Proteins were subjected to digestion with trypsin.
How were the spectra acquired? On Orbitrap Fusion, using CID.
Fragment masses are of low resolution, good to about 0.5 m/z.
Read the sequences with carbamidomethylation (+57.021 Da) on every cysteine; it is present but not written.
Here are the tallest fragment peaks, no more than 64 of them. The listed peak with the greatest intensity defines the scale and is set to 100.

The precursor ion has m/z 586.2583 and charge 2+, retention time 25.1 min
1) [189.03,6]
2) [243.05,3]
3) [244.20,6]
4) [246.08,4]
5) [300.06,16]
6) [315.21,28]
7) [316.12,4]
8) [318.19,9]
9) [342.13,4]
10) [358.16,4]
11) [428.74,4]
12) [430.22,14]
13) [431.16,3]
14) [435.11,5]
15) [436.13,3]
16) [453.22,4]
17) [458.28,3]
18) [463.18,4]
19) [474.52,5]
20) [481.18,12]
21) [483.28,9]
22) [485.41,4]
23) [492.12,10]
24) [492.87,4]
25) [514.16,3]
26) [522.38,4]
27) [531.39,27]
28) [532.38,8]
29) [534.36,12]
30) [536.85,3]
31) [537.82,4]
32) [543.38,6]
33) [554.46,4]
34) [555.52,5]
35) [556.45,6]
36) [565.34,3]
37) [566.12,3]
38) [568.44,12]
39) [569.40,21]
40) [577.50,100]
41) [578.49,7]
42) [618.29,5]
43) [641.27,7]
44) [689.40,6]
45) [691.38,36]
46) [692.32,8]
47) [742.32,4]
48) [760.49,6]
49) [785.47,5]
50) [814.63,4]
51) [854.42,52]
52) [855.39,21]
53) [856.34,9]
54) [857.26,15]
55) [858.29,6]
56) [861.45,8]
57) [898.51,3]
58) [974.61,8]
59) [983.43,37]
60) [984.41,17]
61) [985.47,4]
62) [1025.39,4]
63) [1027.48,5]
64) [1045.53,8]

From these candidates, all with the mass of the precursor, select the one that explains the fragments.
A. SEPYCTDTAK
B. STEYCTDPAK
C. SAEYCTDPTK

Candidate B. Matches among the b and y ions: 2 for A, 14 for B and 1 for C.

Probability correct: 0.99
Annotation:
189.03: b2
300.06: b3-18
315.21: y3
318.19: b3
430.22: y4
431.16: y4 M+1
453.22: a4
463.18: b4-18
481.18: b4
483.28: y8-18^2
492.12: y8^2
531.39: y5
532.38: y5 M+1
577.50: precursor-18^2
641.27: b5
691.38: y6
692.32: y6 M+1
742.32: b6
854.42: y7
855.39: y7 M+1
857.26: b7
858.29: b7 M+1
983.43: y8
984.41: y8 M+1
1025.39: b9